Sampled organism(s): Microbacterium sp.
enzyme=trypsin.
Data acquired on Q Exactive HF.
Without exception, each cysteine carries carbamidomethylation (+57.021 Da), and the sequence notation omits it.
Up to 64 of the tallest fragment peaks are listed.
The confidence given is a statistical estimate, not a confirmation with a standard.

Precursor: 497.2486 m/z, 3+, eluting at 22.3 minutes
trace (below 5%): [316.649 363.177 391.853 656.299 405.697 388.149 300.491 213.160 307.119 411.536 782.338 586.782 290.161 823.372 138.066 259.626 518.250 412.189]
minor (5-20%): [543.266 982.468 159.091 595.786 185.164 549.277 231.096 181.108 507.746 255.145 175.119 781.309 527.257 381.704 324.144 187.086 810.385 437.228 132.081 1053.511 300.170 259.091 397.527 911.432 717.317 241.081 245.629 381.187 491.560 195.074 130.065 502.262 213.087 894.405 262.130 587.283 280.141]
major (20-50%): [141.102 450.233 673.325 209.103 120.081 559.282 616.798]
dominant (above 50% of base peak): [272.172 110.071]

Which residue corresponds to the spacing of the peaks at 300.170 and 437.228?
Delta = 137.058; match: histidine (H) (residue mass 137.059).

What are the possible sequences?
LWHAATHNGTEPR [secure]

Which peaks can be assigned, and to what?
175.119 -> y1; 272.172 -> y2; 502.262 -> y4; 559.282 -> y5; 673.325 -> y6; 810.385 -> y7; 405.697 -> y7(2+); 911.432 -> y8; 982.468 -> y9; 1053.511 -> y10; 527.257 -> y10(2+); 595.786 -> y11(2+); 397.527 -> y11(3+); 300.170 -> b2; 437.228 -> b3; 255.145 -> y2-NH3; 656.299 -> y6-NH3; 894.405 -> y8-NH3; 518.250 -> y10-H2O(2+); 586.782 -> y11-H2O(2+); 245.629 -> b4-H2O(2+); 181.108 -> int. HA-CO; 209.103 -> int. HA; 213.087 -> int. TE-H2O; 231.096 -> int. TE; 280.141 -> int. HAA; 324.144 -> int. WH; 381.187 -> int. HAAT; 110.071 -> H immonium; 159.091 -> W immonium; 587.283 -> y11-H2O(2+) 13C